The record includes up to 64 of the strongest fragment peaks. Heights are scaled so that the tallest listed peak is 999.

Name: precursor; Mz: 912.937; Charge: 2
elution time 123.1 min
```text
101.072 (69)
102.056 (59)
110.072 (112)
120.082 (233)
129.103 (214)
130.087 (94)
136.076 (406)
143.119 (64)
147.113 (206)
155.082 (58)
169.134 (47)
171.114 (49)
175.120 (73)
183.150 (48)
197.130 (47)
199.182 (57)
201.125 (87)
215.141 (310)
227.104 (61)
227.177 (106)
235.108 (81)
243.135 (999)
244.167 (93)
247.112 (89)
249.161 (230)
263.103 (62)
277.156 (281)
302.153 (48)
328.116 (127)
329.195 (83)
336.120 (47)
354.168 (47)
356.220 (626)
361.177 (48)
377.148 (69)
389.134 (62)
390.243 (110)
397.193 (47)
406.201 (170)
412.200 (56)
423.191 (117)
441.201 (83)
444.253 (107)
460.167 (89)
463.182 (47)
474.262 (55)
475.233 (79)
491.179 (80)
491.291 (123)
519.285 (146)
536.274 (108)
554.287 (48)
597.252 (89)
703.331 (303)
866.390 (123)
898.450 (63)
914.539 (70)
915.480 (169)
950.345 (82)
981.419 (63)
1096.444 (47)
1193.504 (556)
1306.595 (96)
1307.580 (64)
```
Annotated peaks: 102.056 [immonium E], 129.103 [y1-H2O], 130.087 [y1-NH3], 136.076 [immonium Y], 147.113 [y1], 215.141 [a2], 243.135 [b2], 244.167 [y2], 249.161 [internal LY-CO], 277.156 [internal LY], 328.116 [internal PDD], 356.220 [b3], 389.134 [internal PMC[Carbamidomethyl]], 390.243 [internal LYL], 406.201 [internal ELY], 441.201 [internal LPDD], 460.167 [internal PMC[Carbamidomethyl]A], 475.233 [y4], 491.179 [internal PDDY], 491.291 [a4], 519.285 [b4], 597.252 [y10²⁺], 703.331 [y6], 866.390 [y7], 981.419 [y8], 1096.444 [y9], 1193.504 [y10], 1306.595 [y11]
ID: LELYLPDDYPMC[Carbamidomethyl]APK, 99%
Modified residues: carbamidomethylation on C12
Theoretical neutral mass: 1823.8474 Da
Bond coverage: 11 of 14
Source protein: E2 ubiquitin-conjugating enzyme (UBC13, Q5A513)
Protein positions: 54-68
Taxon: Candida albicans
Observed mass: 1823.859 Da
Order not fixed by the main ion series: L1-E2, P10-M11, C12-A13

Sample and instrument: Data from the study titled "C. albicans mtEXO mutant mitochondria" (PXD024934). Source species: Candida albicans. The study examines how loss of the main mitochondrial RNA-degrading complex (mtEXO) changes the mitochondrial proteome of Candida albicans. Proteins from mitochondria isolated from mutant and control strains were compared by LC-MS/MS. Experimental condition: material: isolated mitochondria; extract: FASP trypsin digest. Protease used: trypsin. Run on LTQ Orbitrap Elite, fragmented with HCD.